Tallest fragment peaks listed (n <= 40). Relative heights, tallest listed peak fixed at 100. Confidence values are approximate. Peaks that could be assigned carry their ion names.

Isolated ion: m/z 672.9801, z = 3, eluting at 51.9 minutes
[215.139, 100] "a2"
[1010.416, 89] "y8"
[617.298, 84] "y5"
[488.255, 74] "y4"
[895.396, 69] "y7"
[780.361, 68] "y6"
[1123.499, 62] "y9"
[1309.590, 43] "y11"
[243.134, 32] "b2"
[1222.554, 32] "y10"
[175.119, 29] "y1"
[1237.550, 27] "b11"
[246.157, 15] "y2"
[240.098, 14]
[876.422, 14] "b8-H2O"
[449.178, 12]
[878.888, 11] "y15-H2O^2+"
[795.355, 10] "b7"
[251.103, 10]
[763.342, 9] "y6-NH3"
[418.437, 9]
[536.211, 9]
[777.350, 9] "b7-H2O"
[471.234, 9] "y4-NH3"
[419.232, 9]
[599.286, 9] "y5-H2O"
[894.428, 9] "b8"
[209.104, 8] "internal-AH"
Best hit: LEQEAHSVLDDYENQAR (very strong)
Calculated mass: 2015.9185 Da; Share of listed intensity explained: 93%; Backbone bonds with an ion: 11 of 16; Taxon: Streptococcus mutans

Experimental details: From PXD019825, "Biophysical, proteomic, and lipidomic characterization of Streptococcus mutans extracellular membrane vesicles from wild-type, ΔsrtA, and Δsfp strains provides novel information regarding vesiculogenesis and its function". Sample species: Streptococcus mutans serotype C. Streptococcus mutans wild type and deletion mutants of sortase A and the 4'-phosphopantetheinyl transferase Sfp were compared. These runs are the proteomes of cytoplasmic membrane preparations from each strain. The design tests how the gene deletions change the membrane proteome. Sample details: material: cytoplasmic membrane; medium: Terleckyj defined medium; genotype: sfp deletion. enzyme=trypsin. MS used: Q Exactive HF.